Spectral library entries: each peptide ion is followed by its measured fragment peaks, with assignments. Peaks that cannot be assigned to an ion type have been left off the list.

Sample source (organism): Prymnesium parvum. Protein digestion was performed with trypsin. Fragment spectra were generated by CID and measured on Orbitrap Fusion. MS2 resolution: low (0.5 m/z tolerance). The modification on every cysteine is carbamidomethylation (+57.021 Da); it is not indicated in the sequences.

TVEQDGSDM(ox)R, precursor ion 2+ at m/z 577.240
MZ=173.17|INT=196 [a2]
MZ=175.17|INT=112 [y1]
MZ=201.15|INT=420 [b2]
MZ=322.15|INT=287 [y2]
MZ=330.13|INT=124 [b3]
MZ=412.90|INT=143 [y7++]
MZ=437.14|INT=82 [y3]
MZ=458.26|INT=174 [b4]
MZ=477.36|INT=434 [y8++]
MZ=524.14|INT=288 [y4]
MZ=568.21|INT=664 [precursor-H2O++]
MZ=696.27|INT=463 [y6]
MZ=717.31|INT=88 [b7]
MZ=824.19|INT=251 [y7]
MZ=832.41|INT=93 [b8]
MZ=953.43|INT=1000 [y8]
MZ=954.42|INT=482 [y8 isotope]
Estimated confidence: confident

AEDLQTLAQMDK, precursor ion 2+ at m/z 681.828
MZ=201.03|INT=105 [b2]
MZ=262.22|INT=150 [y2]
MZ=316.07|INT=377 [b3]
MZ=393.23|INT=456 [y3]
MZ=401.29|INT=217 [a4]
MZ=429.12|INT=333 [b4]
MZ=521.26|INT=857 [y4]
MZ=522.29|INT=106 [y4 isotope]
MZ=557.29|INT=415 [b5]
MZ=592.33|INT=1000 [y5]
MZ=640.23|INT=97 [b6-H2O]
MZ=658.38|INT=369 [b6]
MZ=659.26|INT=134 [b6 isotope]
MZ=672.83|INT=796 [precursor-H2O++]
MZ=705.47|INT=389 [y6]
MZ=753.40|INT=173 [b7-H2O]
MZ=771.35|INT=335 [b7]
MZ=772.22|INT=191 [b7 isotope]
MZ=806.49|INT=935 [y7]
MZ=807.39|INT=366 [y7 isotope]
MZ=842.39|INT=341 [b8]
MZ=934.38|INT=333 [y8]
MZ=970.68|INT=144 [b9]
MZ=971.76|INT=97 [b9 isotope]
MZ=1047.66|INT=117 [y9]
MZ=1101.51|INT=188 [b10]
MZ=1162.53|INT=168 [y10]
MZ=1163.56|INT=111 [y10 isotope]
MZ=1216.57|INT=121 [b11]
Estimated confidence: confident